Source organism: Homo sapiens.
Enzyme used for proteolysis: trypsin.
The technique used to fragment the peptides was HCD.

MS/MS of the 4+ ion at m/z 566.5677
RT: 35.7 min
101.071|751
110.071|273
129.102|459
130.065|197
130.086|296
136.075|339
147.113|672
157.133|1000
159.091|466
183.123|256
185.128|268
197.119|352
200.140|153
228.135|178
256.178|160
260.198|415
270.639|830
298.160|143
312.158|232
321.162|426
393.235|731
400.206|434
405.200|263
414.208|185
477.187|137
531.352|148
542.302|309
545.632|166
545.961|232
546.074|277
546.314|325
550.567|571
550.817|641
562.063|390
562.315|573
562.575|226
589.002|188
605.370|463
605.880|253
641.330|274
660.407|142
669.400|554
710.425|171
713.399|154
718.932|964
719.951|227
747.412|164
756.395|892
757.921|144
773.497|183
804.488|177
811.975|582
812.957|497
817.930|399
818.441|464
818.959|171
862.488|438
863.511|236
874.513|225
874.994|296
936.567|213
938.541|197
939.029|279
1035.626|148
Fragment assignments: 718.932 (y12++), 270.639 (b4++), 101.071 (Q immonium), 393.235 (b3), 147.113 (y1), 550.817 (precursor-CH4SO++++ 13C), 811.975 (y13++), 562.315 (precursor-NH3++++), 550.567 (precursor-CH4SO++++), 669.400 (y11++), 159.091 (W immonium), 605.370 (y10++), 129.102 (y1-H2O), 862.488 (y14++), 321.162 (b5++), 260.198 (y2), 817.930 (b13++), 562.063 (precursor-H2O++++), 197.119 (b3++), 130.086 (y1-NH3), 641.330 (b5), 110.071 (H immonium), 405.200 (b6-H2O++), 312.158 (b5-H2O++), 414.208 (b6++), 228.135 (VQ internal), 710.425 (y12-NH3++), 545.632 (b13+++), 256.178 (b2), 200.140 (VQ-CO internal)
Sequences that fit:
1. RVHM(ox)TWVQPRVLDLQQIK | 99%
Modified residues: oxidation on M4; Chemical formula: C101H167N31O26S; Error: -0.1 ppm; Share of listed intensity explained: 58%; Source protein: 26S proteasome non-ATPase regulatory subunit 13 (PSMD13, Q9UNM6); Measured neutral mass: 2262.242 Da